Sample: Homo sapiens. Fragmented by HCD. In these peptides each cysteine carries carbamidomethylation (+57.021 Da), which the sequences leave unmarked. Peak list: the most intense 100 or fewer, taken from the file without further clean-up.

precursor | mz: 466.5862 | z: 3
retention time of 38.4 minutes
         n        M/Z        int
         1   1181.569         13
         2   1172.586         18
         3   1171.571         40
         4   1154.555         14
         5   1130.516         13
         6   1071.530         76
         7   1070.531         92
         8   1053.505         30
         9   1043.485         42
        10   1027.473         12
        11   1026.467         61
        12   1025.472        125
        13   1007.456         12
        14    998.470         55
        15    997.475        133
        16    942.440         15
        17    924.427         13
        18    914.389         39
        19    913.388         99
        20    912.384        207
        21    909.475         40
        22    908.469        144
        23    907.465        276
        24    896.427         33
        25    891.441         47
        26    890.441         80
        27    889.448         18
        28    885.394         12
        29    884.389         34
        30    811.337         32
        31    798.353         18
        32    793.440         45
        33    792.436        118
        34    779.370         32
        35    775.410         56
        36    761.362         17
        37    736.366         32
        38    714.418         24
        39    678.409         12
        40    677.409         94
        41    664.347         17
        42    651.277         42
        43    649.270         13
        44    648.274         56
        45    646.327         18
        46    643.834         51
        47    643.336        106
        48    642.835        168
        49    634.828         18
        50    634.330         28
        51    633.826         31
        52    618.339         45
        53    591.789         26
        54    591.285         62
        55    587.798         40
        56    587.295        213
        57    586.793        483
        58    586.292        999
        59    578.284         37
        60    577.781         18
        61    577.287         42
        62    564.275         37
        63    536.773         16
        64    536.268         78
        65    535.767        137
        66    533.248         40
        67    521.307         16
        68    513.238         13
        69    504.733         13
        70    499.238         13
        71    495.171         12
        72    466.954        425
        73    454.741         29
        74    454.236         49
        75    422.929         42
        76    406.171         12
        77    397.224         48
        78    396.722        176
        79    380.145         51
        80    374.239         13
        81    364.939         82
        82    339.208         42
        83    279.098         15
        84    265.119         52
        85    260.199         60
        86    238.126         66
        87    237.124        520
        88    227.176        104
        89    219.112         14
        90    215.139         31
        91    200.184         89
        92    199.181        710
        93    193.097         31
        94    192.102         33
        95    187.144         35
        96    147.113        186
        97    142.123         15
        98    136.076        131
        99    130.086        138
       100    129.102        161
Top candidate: LITYDDRFNLK
Estimated probability: 99%
Other possibilities: nothing close
Formula: C64H100N16O19 | Theoretical neutral mass: 1396.7351 Da | Bond coverage: 10 of 10 | Source protein: Probable ATP-dependent RNA helicase DDX6 (DDX6, P26196) | Residues: 437-447 | Measured neutral mass: 1396.737 Da
Interpreted peaks:
y1	147.11
y2	260.20
y3	374.24
y4	521.31
y5	677.41
y5++	339.21
y6	792.44
y6++	396.72
y7	907.47
y7++	454.24
y8	1070.53
y8++	535.77
y9	1171.57
y9++	586.29
y10++	642.84
b2	227.18
y1-H2O	129.10
y1-NH3	130.09
y6-NH3	775.41
y7-H2O	889.45
y7-NH3	890.44
y8-NH3	1053.51
y9-NH3	1154.56
y9-H2O++	577.29
y9-NH3++	577.78
y10-H2O++	633.83
a2	199.18
IT-CO internal	187.14
IT internal	215.14
TY-CO internal	237.12
TY internal	265.12
YD internal	279.10
TYD internal	380.15
TYDD internal	495.17
DRFN internal	533.25
immonium Y	136.08
a2 iso1	200.18
TY-CO internal iso1	238.13
y6++ iso1	397.22
y7++ iso1	454.74
y8++ iso1	536.27
y8++ iso2	536.77
y9++ iso1	586.79
y9++ iso2	587.30
y9++ iso3	587.80
y10-H2O++ iso1	634.33
y10-H2O++ iso2	634.83
y10++ iso1	643.34
y10++ iso2	643.83
y5 iso1	678.41
y6 iso1	793.44
y7-NH3 iso1	891.44
y7 iso1	908.47
y7 iso2	909.48
y8 iso1	1071.53